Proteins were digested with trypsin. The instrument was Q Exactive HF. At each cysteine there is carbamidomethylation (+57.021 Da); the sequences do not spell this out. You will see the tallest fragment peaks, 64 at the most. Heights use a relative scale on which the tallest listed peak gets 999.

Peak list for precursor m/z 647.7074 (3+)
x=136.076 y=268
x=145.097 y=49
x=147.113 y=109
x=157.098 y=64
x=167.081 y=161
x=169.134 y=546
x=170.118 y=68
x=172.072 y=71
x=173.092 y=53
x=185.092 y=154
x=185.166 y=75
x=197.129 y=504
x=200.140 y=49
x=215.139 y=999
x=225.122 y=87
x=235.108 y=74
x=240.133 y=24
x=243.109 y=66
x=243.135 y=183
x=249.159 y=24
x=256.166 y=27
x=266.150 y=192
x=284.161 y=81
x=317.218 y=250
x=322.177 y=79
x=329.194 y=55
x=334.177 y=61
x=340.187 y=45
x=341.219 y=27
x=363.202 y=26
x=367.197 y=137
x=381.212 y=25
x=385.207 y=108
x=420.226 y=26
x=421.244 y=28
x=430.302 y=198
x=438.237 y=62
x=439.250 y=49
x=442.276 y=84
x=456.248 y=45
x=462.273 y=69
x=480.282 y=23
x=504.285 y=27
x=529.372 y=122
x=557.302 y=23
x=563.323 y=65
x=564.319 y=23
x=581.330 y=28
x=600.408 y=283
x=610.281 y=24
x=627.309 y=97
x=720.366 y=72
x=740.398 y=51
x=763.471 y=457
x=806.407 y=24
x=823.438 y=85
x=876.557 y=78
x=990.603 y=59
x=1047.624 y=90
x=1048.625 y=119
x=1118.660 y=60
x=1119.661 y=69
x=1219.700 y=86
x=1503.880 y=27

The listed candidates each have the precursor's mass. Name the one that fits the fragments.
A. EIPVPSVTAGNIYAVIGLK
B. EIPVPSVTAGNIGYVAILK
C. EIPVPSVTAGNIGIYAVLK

The answer is A, EIPVPSVTAGNIYAVIGLK. The counts of b and y ions that match are 14 for A, 10 for B and 11 for C.

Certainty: 99%
Peak identities: {"136.076": "Y immonium", "145.097": "TA-CO internal", "147.113": "y1+", "157.098": "PS-CO internal", "167.081": "PS-H2O internal", "169.134": "PV-CO internal", "172.072": "GN internal", "173.092": "TA internal", "185.092": "PS internal", "197.129": "PV internal", "215.139": "a2+", "225.122": "b2-H2O+", "235.108": "YA internal", "243.109": "AGN internal", "243.135": "b2+", "266.150": "VPS-H2O internal", "284.161": "VPS internal", "317.218": "y3+", "322.177": "b3-H2O+", "334.177": "YAV internal", "340.187": "b3+", "341.219": "AVIG internal", "381.212": "PVPS internal", "385.207": "PSVT internal", "421.244": "b4-H2O+", "430.302": "y4+", "439.250": "b4+", "456.248": "PSVTA internal", "480.282": "PVPSV internal", "529.372": "y5+", "581.330": "PVPSVT internal", "600.408": "y6+", "763.471": "y7+", "876.557": "y8+", "990.603": "y9+", "1047.624": "y10+", "1118.660": "y11+", "1119.661": "y11+ isotope", "1219.700": "y12+"}
Another precursor seems to contribute: LVADATDLPVILYDIPGR (3+), giving y3+ 329.194, y4+ 442.276, y5+ 557.302, y6+ 720.366